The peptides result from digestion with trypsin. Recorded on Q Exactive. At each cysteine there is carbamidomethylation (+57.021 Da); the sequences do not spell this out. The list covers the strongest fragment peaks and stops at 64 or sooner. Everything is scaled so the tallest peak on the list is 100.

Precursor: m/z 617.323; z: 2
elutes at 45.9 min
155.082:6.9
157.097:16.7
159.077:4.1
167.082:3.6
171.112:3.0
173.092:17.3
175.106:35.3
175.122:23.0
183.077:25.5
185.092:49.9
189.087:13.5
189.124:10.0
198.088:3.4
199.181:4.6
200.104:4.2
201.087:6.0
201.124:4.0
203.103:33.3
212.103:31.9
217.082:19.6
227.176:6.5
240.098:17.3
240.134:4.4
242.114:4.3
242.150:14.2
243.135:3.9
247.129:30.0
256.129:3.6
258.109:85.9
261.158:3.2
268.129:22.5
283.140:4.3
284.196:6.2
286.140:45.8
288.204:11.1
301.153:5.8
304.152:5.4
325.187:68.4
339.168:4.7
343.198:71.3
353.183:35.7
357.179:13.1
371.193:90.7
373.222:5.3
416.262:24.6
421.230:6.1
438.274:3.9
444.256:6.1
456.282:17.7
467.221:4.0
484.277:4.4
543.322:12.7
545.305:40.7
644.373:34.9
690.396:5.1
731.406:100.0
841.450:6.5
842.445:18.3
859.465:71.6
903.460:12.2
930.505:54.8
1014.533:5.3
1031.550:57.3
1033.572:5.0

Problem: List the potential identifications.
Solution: TTTAQSVEQLR
Certainty: 99%

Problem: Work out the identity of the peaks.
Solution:
| m/z | ion |
|---|---|
| 175.122 | y1+ |
| 288.204 | y2+ |
| 416.262 | y3+ |
| 545.305 | y4+ |
| 644.373 | y5+ |
| 731.406 | y6+ |
| 859.465 | y7+ |
| 930.505 | y8+ |
| 1031.550 | y9+ |
| 203.103 | b2+ |
| 304.152 | b3+ |
| 841.450 | y7-H2O+ |
| 842.445 | y7-NH3+ |
| 421.230 | y7-H2O++ |
| 1014.533 | y9-NH3+ |
| 185.092 | b2-H2O+ |
| 286.140 | b3-H2O+ |
| 357.179 | b4-H2O+ |
| 175.106 | a2+ |
| 155.082 | internal-TA-H2O |
| 173.092 | internal-TA |
| 200.104 | internal-AQ |
| 240.098 | internal-EQ-H2O |
| 242.150 | internal-QL |
| 258.109 | internal-EQ |
| 283.140 | internal-TAQ-H2O |
| 301.153 | internal-TAQ |
| 353.183 | internal-EQL-H2O |
| 371.193 | internal-EQL |

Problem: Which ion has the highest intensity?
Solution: The signal at m/z 731.406 corresponds to y6+, namely the last 6 residues (SVEQLR), charge 1+.

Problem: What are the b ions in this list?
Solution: b2 and b3.